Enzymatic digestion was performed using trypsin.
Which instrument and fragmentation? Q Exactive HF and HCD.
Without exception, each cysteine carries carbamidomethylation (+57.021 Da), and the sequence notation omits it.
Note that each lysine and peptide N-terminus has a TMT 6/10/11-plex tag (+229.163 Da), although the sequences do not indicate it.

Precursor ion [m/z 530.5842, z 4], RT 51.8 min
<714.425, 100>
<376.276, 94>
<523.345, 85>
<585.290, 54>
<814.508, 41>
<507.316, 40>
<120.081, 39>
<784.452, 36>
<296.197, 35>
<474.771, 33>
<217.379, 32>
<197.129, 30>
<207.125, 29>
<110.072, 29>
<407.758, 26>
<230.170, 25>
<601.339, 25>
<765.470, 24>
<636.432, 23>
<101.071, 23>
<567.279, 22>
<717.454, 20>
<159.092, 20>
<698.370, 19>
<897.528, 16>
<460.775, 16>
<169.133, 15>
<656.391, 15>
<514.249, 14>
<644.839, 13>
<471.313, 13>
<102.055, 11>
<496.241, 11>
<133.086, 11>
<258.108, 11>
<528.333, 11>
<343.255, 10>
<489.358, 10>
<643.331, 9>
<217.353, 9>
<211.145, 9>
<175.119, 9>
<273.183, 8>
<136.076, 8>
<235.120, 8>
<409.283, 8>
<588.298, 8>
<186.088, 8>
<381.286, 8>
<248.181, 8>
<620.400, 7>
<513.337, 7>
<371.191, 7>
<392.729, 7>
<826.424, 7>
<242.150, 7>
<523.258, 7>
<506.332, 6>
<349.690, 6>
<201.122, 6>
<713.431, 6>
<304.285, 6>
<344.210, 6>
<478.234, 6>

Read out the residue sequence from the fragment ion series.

For the precursor at m/z 530.5842 in charge state 4+, the neutral mass is 2118.308 Da.

Here is the y series, read from the C-terminus and starting from water plus a proton (19.018):
y1 376.276: +357.258 = K(+229.16)
y2 507.316: +131.040 = M
y3 620.400: +113.084 = L/I
y4 717.454: +97.054 = P
y5 814.508: +97.054 = P
Between the last y ion and the whole peptide (MH+): 1304.81 = a gap that this step does not resolve

Take a proton (1.007) as the start and read the b series from the N-terminus:
b1 343.255: +342.248 = L/I with the terminal +229.16
b2 471.313: +128.058 = Q
b3 528.333: +57.020 = G
b4 656.391: +128.058 = Q
b5 784.452: +128.061 = Q
b6 897.528: +113.076 = L/I

b 897.528 plus y 814.508 differs from the neutral mass plus two protons by 408.29 = a gap that this step does not resolve

Putting the steps together: LQGQQL<408.29>PPLMK. This is not a full sequence. I and L are not distinguished.

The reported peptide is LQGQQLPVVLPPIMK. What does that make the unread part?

PVVL accounts for the 408.29 gap (calc. 408.274).
Its calculated mass is 2118.300 Da, and the precursor gives 2118.308.

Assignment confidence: 99%
What each peak is:
376.276: y1
507.316: y2
620.400: y3
717.454: y4
814.508: y5
407.758: y5²⁺
343.255: b1
471.313: b2
528.333: b3
656.391: b4
784.452: b5
897.528: b6
296.197: PVV internal
409.283: LPVV internal
506.332: PVVLP internal
101.071: Q immonium
230.170: tag ion